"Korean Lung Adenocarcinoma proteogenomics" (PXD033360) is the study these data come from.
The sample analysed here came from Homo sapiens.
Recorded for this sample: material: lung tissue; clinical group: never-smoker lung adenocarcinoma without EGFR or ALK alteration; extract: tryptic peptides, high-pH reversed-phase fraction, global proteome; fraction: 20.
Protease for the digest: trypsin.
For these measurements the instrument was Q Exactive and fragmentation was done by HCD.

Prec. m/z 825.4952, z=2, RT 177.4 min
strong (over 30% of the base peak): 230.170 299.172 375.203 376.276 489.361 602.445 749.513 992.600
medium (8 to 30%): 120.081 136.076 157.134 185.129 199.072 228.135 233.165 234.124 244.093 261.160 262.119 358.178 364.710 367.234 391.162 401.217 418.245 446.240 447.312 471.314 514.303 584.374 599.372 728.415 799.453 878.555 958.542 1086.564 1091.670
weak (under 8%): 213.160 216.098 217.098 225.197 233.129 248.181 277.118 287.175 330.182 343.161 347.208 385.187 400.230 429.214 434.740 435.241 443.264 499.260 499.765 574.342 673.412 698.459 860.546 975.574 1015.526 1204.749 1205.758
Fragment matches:
120.081: imm F
157.134: a2
185.129: b2
213.160: internal LV
216.098: internal NE-CO
228.135: internal LN
230.170: whole tag
233.165: internal FL-CO
234.124: internal NF-CO
244.093: internal NE
261.160: internal FL
262.119: internal NF
277.118: internal EF
299.172: b3
343.161: internal VNE
375.203: internal LNF
376.276: y1
391.162: internal NEF
418.245: a4
429.214: b4-NH3
446.240: b4
489.361: y2
602.445: y3
749.513: y4
860.546: y5-H2O
878.555: y5
975.574: y6-NH3
992.600: y6
1091.670: y7
1204.749: y8
1205.758: y8 isotope
Likeliest peptide: ALNFLVNEFLLK[TMT6plex]
Conf.: 0.99
Mods: a TMT 6/10/11-plex tag on K12
Chemical formula: C77[13C]4H129N16[15N]O19
Calculated monoisotopic mass: 1648.9755 Da
Intensity explained: 73%
Backbone bonds with an ion: 10 of 11
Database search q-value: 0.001
Protein match: RAB11-binding protein RELCH (RELCH, Q9P260)
Position in protein: 258-269
Organism: Homo sapiens
Measured neutral mass: 1648.976 Da
Stretches of unproven order: A1-L2